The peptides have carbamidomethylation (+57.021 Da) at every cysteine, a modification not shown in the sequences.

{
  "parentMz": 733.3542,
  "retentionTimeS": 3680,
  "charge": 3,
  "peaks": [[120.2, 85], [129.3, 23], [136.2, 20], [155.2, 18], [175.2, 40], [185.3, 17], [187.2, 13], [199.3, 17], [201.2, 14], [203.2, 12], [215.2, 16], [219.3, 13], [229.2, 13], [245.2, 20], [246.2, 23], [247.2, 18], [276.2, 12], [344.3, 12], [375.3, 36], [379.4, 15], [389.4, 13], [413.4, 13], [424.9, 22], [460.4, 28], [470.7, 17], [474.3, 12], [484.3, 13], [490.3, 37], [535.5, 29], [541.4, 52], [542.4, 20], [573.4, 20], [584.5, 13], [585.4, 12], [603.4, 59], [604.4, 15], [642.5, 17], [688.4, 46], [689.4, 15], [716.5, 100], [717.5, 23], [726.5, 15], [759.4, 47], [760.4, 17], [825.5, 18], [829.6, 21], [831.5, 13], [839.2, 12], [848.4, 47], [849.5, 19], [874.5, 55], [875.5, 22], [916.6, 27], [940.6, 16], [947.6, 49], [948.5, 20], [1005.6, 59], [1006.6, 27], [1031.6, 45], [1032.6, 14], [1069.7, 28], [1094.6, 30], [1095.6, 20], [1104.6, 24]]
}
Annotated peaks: y1 at 175.2 | y4 at 484.3 | y5 at 541.4 | y6 at 688.4 | y7 at 759.4 | y8 at 874.5 | y9 at 1005.6 | y10 at 1104.6 | b1 at 155.2 | b3 at 389.4 | b4 at 460.4 | b5 at 573.4 | b7 at 848.4 | b7++ at 424.9 | b8 at 947.6 | b8++ at 474.3 | b9 at 1094.6 | b14++ at 829.6 | b7-NH3 at 831.5 | F immonium at 120.2 | Y immonium at 136.2 | y5 M+1 at 542.4 | y6 M+1 at 689.4 | y7 M+1 at 760.4 | b7 M+1 at 849.5 | y8 M+1 at 875.5 | b8 M+1 at 948.5 | y9 M+1 at 1006.6 | b9 M+1 at 1095.6
Sequence: (+26)-KYAALCDVFVMDAFGTAHR (confidence 75%)
Neutral mass: 2197.041 Da

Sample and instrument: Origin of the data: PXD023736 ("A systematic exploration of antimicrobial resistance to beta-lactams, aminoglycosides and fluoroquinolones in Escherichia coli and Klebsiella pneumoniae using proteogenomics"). Sample from Escherichia coli. Clinical Escherichia coli and Klebsiella pneumoniae isolates were profiled by whole genome sequencing, broth microdilution susceptibility testing and shotgun proteomics to see which antimicrobial resistance proteins can be detected by LC-MS/MS and explain resistance to beta-lactams, aminoglycosides and fluoroquinolones. Protein abundances, including porins, were compared between resistant and susceptible isolates. The sample: material: cell pellet; medium: Mueller-Hinton II broth; time: overnight culture. The protease here was trypsin. Spectra were recorded on Orbitrap Fusion Lumos using HCD fragmentation. Fragment m/z values are accurate only to about 0.5.